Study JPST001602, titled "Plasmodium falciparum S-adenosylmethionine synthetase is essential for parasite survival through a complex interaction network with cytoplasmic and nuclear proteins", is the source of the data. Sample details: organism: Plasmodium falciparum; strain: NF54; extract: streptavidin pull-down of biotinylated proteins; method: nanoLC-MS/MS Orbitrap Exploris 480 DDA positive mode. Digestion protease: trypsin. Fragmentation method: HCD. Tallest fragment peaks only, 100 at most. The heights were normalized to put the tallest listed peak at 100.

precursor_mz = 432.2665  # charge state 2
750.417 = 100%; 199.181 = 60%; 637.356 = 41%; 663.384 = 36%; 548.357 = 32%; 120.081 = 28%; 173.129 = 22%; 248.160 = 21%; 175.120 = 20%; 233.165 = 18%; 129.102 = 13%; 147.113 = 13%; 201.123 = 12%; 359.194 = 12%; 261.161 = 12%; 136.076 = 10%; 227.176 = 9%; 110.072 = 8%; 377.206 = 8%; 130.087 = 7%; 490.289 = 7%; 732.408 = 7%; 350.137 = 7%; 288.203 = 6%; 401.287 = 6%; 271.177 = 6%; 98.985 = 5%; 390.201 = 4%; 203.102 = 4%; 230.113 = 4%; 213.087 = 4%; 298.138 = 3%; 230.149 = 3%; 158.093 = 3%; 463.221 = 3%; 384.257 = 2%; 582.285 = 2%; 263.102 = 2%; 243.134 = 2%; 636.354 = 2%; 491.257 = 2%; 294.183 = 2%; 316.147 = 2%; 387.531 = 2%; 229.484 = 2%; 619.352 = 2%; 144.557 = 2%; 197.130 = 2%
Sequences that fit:
* LIFIETK - high, 99%
Elemental formula: C42H70N8O11
Calculated monoisotopic mass: 862.5164 Da
Matched intensity: 39%
Bond coverage: 5 of 6
Observed mass: 862.518 Da
Matched peaks: {"120.081": "immonium F", "129.102": "y1-H2O", "130.087": "y1-NH3", "147.113": "y1", "199.181": "a2", "227.176": "b2", "230.149": "y2-H2O", "248.160": "y2", "359.194": "y3-H2O", "377.206": "y3", "390.201": "int FIE", "490.289": "y4", "619.352": "y5-H2O", "637.356": "y5"}